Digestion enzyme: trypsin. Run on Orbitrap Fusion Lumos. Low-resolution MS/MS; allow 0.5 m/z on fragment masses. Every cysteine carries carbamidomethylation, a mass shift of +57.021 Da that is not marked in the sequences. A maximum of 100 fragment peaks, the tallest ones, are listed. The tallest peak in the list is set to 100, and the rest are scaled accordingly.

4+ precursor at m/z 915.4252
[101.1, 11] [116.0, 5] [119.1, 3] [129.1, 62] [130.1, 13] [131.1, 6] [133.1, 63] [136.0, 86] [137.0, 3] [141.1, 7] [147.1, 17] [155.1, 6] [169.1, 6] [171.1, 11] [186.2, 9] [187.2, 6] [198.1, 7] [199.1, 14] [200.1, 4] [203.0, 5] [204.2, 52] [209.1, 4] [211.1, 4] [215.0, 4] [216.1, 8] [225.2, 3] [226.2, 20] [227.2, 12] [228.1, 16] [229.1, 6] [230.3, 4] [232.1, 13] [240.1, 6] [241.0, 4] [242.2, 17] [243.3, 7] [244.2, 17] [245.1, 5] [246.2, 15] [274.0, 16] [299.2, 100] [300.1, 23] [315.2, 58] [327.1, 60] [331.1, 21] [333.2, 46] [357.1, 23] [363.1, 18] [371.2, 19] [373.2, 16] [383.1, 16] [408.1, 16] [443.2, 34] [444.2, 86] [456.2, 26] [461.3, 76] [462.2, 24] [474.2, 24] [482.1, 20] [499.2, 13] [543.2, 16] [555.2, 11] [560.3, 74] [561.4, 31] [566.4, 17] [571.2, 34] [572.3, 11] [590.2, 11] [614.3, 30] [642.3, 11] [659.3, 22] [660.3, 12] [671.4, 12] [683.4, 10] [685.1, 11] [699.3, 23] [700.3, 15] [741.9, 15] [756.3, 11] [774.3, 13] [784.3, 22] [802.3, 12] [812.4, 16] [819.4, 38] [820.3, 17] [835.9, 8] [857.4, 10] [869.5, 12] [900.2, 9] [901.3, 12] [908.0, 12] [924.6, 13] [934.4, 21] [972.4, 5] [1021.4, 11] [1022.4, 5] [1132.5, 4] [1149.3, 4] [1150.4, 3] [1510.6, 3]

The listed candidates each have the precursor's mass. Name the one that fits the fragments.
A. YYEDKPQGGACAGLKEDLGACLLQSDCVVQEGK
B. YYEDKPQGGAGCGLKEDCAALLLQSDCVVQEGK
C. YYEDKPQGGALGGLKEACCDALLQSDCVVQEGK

It is A, YYEDKPQGGACAGLKEDLGACLLQSDCVVQEGK.

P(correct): 99%
Matched peaks:
y1-H2O+: 129.1
Y immonium: 136.0
y1+: 147.1
y2-H2O+: 186.2
y2+: 204.2
a2+: 299.2
y3-H2O+: 315.2
b2+: 327.1
y3+: 333.2
y4-H2O+: 443.2
b3+: 456.2
y4+: 461.3
y4+ isotope: 462.2
a4+ or y5-NH3+: 543.2
b10++: 555.2
y5+: 560.3
y5+ isotope: 561.4
b4+: 571.2
b4+ isotope: 572.3
b16+++: 590.2
y6+: 659.3
y6+ isotope: 660.3
b5+: 699.3
y7+: 819.4
y7+ isotope: 820.3
y8+: 934.4
y9+ or b9-NH3+: 1021.4
y10-NH3+: 1132.5
b14+: 1510.6